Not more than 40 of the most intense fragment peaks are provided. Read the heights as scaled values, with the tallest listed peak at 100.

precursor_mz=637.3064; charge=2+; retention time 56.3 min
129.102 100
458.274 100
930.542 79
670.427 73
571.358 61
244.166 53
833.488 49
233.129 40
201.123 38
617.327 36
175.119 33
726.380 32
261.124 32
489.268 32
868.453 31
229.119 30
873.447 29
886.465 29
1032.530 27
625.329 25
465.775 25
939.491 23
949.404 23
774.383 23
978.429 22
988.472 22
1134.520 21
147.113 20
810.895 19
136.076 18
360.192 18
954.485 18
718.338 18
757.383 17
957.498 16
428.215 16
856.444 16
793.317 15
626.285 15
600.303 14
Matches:
1. GDLDFTYVTSR, 90%
Formula: C56H84N14O20
Monoisotopic mass: 1272.5986 Da
Explained intensity: 12%
Backbone bonds with an ion: 5 of 10
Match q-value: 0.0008
Source protein: Auxilin (Dnajc6, Q80TZ3)
Observed mass: 1272.598 Da
Residues the ladder does not order: G1-L3, Y7-S10
Peak assignments:
129.102 100 = ?
458.274 100 = ?
930.542 79 = ?
670.427 73 = ?
571.358 61 = ?
244.166 53 = ?
833.488 49 = ?
233.129 40 = ?
201.123 38 = ?
617.327 36 = ?
175.119 33 = y_1
726.380 32 = y_6
261.124 32 = ?
489.268 32 = ?
868.453 31 = ?
229.119 30 = ?
873.447 29 = y_7
886.465 29 = ?
1032.530 27 = ?
625.329 25 = y_5
465.775 25 = ?
939.491 23 = ?
949.404 23 = ?
774.383 23 = ?
978.429 22 = ?
988.472 22 = y_8
1134.520 21 = ?
147.113 20 = ?
810.895 19 = ?
136.076 18 = imm(Y)
360.192 18 = ?
954.485 18 = ?
718.338 18 = ?
757.383 17 = ?
957.498 16 = ?
428.215 16 = ?
856.444 16 = ?
793.317 15 = ?
626.285 15 = ?
600.303 14 = ?

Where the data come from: The biological source of the sample is Mus musculus. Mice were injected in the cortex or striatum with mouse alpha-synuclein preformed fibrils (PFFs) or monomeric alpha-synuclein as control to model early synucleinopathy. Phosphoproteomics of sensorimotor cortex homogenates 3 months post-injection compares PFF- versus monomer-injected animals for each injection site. Cleavage enzyme: trypsin. Spectra from Orbitrap Fusion Lumos, fragmentation method HCD.